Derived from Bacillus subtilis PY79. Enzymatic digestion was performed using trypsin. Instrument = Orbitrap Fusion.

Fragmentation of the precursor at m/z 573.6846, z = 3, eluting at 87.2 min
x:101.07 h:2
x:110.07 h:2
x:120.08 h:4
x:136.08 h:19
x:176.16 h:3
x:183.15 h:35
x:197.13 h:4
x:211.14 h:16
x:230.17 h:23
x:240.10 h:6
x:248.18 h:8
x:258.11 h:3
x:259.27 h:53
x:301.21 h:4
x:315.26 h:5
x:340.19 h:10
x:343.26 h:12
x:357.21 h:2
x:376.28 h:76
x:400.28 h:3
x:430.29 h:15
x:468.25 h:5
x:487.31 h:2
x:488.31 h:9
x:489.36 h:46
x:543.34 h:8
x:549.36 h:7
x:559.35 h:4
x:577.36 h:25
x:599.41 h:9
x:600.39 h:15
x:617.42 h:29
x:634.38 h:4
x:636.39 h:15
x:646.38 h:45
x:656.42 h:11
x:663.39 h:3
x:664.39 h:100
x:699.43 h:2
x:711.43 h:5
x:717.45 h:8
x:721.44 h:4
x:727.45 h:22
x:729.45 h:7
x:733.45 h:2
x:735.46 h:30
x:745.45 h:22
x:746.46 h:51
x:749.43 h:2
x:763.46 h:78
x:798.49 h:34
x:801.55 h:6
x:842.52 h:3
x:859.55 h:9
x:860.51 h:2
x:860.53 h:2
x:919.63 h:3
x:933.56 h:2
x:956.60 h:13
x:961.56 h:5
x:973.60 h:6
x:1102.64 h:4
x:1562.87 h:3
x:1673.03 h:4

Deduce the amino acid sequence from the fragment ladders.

For the precursor at m/z 573.6846 in charge state 3+, the neutral mass is 1718.032 Da.

Stepping through the y ions from the C-terminus, beginning from water plus a proton (19.018):
y1 376.28: +357.26 = K(+229.16)
y2 489.36: +113.08 = L/I
y3 617.42: +128.06 = Q
y4 746.46: +129.04 = E
y5 859.55: +113.09 = L/I
y6 956.60: +97.05 = P
Final y -> MH+: 762.44 = an unread stretch

Reading the b ions from the N-terminus, with a proton (1.007) as the start:
b1 343.26: +342.25 = L/I with the terminal +229.16
b2 430.29: +87.03 = S
b3 577.36: +147.07 = F
b4 664.39: +87.03 = S
b5 763.46: +99.07 = V
b6 860.51: +97.05 = P
b7 973.60: +113.09 = L/I
b8 1102.64: +129.04 = E
Between the last b ion and the whole peptide (MH+ - H2O): 598.39 = an unread stretch

Peptide: [TMT6plex]-LSFSVPIEQIK[TMT6plex] | calculated mass: 1718.038 Da. The steps do not tell L from I, so the letters chosen there are not shown by the ladders.

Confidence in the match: high, 99%
Peak identities:
Q immonium: 101.07
F immonium: 120.08
PI-CO internal: 183.15
VP internal: 197.13
PI internal: 211.14
whole tag: 230.17
EQ-H2O internal: 240.10
EQ internal: 258.11
a(1)+: 315.26
PIE internal: 340.19
b(1)+: 343.26
y(1)+: 376.28
b(2)+: 430.29
PIEQ internal: 468.25
y(2)+: 489.36
a(3)+: 549.36
b(3)-H2O+: 559.35
b(3)+: 577.36
y(3)-H2O+: 599.41
y(3)-NH3+: 600.39
y(3)+: 617.42
a(4)+: 636.39
b(4)-H2O+: 646.38
b(4)+: 664.39
a(5)+: 735.46
b(5)-H2O+: 745.45
y(4)+: 746.46
b(5)+: 763.46
y(5)-NH3+: 842.52
y(5)+: 859.55
b(6)+: 860.51
y(6)+: 956.60
b(7)+: 973.60
b(8)+: 1102.64